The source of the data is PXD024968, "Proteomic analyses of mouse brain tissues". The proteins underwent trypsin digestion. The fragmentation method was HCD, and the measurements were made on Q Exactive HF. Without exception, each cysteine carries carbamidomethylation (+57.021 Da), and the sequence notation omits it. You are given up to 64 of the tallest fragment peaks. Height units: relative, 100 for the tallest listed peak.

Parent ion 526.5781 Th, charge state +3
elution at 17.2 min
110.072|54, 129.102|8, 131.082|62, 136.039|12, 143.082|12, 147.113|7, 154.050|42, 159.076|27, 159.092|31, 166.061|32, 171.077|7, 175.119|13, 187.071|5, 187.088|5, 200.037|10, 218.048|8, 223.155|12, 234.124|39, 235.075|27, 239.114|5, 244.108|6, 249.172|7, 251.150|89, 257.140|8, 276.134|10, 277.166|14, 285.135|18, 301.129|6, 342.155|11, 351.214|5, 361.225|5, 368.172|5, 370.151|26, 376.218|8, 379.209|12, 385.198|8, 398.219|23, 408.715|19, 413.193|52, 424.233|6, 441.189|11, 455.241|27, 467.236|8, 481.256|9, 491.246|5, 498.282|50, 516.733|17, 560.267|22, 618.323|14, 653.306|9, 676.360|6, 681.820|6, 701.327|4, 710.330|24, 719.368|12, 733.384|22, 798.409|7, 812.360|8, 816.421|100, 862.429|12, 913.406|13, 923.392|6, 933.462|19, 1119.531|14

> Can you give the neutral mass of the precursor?
Neutral mass = 3 × (m/z − 1.00728) = 1576.712 Da.

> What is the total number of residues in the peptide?
Residue count: 17.

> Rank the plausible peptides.
1. SAGGWGEAEGGKDGTAK | 99%

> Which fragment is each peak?
129.102 y1-H2O | 131.082 a2 | 147.113 y1 | 159.076 b2 | 159.092 imm W | 301.129 int GGW | 376.218 y4 | 441.189 b5-H2O | 467.236 y10^2 | 491.246 y5 | 560.267 y12^2 | 653.306 y13^2 | 676.360 y7 | 681.820 y14^2 | 701.327 y15-H2O^2 | 710.330 y15^2 | 733.384 y8 | 862.429 y9 | 933.462 y10 | 1119.531 y12